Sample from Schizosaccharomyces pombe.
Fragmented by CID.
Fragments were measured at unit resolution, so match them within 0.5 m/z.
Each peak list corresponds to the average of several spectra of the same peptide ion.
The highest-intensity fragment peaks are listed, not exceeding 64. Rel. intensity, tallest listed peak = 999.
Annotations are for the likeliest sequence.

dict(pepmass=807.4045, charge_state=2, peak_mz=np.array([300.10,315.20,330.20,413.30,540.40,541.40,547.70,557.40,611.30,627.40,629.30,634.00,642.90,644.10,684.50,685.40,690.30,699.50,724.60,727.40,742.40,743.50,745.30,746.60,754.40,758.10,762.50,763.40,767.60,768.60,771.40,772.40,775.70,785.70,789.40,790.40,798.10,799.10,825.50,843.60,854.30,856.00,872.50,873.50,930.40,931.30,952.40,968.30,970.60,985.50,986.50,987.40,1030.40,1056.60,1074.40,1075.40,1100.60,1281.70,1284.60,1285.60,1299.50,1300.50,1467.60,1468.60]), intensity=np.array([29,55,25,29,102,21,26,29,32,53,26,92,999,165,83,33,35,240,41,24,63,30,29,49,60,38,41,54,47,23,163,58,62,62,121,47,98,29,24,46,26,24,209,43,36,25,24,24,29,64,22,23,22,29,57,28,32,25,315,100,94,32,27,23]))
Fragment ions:
315.20: y3 +PAK
540.40: y5 +PQ
627.40: y6 +S
684.50: y7 +G
771.40: y8 +S
872.50: y9 +T
985.50: y10 +I
1100.60: y11 +D
1284.60: y13 +PS
642.90: y13^2+
699.50: y14^2+ +I
330.20: b3 +SEI
629.30: b6 +PSD
742.40: b7 +I
843.60: b8 +T
930.40: b9 +S
987.40: b10 +G
1074.40: b11 +S
1299.50: b13 +PQ
1467.60: b15 +PA
754.40: y8-NH3
634.00: y13-H2O^2+
611.30: b6-H2O
825.50: b8-H2O
1056.60: b11-H2O
1281.70: b13-H2O
798.10: precursor-H2O^2+
541.40: y5 isotope
685.40: y7 isotope
743.50: b7 isotope
772.40: y8 isotope
873.50: y9 isotope
931.30: b9 isotope
986.50: y10 isotope
1075.40: b11 isotope
1285.60: y13 isotope
1300.50: b13 isotope
1468.60: b15 isotope
Sequence: SEIPSDITSGSPQPAK (very strong)
Mods: none | Backbone bonds with an ion: 11 of 15 | Organism: Schizosaccharomyces pombe | Residues the ladder does not order: S1-E2, P4-S5, P12-Q13, P14-A15